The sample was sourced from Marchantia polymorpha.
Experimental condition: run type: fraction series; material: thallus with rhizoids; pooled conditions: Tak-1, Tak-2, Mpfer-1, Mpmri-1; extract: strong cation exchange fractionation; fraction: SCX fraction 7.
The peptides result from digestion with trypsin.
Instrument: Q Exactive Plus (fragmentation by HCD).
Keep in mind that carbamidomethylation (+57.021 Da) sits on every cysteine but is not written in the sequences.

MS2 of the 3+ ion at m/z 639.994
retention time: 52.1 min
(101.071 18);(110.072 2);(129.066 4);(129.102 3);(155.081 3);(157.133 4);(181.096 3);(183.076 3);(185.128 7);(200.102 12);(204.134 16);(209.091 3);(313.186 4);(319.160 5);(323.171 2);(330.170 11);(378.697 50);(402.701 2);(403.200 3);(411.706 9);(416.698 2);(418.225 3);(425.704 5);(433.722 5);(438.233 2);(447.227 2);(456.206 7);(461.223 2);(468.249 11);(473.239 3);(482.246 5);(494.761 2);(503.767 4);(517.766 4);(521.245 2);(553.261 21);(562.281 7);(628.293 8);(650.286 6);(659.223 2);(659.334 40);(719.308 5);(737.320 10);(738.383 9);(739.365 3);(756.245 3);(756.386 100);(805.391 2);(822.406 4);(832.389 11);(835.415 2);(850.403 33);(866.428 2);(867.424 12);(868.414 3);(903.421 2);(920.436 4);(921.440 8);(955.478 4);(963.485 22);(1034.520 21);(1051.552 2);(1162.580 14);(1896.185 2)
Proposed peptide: GAGPTHESILAQPPGSVDGK, 0.99
Calculated monoisotopic mass: 1916.9592 Da; Bonds covered: 13 of 19; Precursor neutral mass: 1916.960 Da
Ions assigned:
y2	204.134
y3	319.160
y4	418.225
y6	562.281
y7	659.334
y7(2+)	330.170
y8	756.386
y8(2+)	378.697
y10	955.478
b2	129.066
b6	521.245
b7	650.286
b8	737.320
b9	850.403
b9(2+)	425.704
b10	963.485
b10(2+)	482.246
b11	1034.520
b11(2+)	517.766
b12	1162.580
y1-18	129.102
y8-17	739.365
y9-18	866.428
y9-17	867.424
y9-18(2+)	433.722
b8-18	719.308
b9-18	832.389
b9-18(2+)	416.698
b10-18(2+)	473.239
a2	101.071
a9	822.406
internal GP	155.081
internal LA-28	157.133
internal LA	185.128
internal AQ	200.102
internal LAQ	313.186
internal QPP	323.171
internal PPGSV	438.233
internal PGSVD	456.206
internal PPGSVD	553.261
imm H	110.072